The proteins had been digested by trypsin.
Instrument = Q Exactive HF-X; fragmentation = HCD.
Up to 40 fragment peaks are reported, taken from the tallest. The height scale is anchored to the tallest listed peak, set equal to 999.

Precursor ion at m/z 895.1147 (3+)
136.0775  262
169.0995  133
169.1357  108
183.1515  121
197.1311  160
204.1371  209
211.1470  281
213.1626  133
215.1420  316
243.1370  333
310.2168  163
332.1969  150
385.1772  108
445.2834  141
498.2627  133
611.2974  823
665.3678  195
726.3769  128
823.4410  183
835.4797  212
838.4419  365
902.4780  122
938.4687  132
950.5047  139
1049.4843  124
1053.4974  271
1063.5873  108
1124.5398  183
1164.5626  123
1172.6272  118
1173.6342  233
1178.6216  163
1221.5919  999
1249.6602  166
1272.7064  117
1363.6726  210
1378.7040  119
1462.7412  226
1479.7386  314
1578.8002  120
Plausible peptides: {"ELISSLYAHEGYVPADDSSFDIVR": "fairly high, 90%"}
Molecular formula: C120H179N29O41
Explained intensity: 53%
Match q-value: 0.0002
Protein: Phosphate/phosphite/phosphonate ABC transporter substrate-binding protein (RAK27_02665, A0AAW9JMC6)
Residues: 278-301
Measured neutral mass: 2682.322 Da
Stretches of unproven order: E1-L2, S4-Y12, S18-R24
Explained peaks: 136.08 -> Y immonium; 169.10 -> internal-PA; 169.14 -> internal-VP-CO; 197.13 -> internal-VP; 213.16 -> internal-IV; 215.14 -> a2; 243.14 -> b2; 611.30 -> y11^2+; 823.44 -> y7; 938.47 -> y8; 1053.50 -> y9; 1124.54 -> y10; 1164.56 -> y21^2+; 1221.59 -> y11; 1363.67 -> b12; 1462.74 -> b13
Apparently also in the isolation window: IPVTEADLDGLGYLQGK/2 at m/z 894.99, with 204.14 -> y2; 211.15 -> b2; 310.22 -> b3; 332.20 -> y3; 445.28 -> y4; 665.37 -> y6; 726.38 -> b7; 835.48 -> y8; 950.50 -> y9; 1063.59 -> y10; 1178.62 -> y11; 1249.66 -> y12; 1378.70 -> y13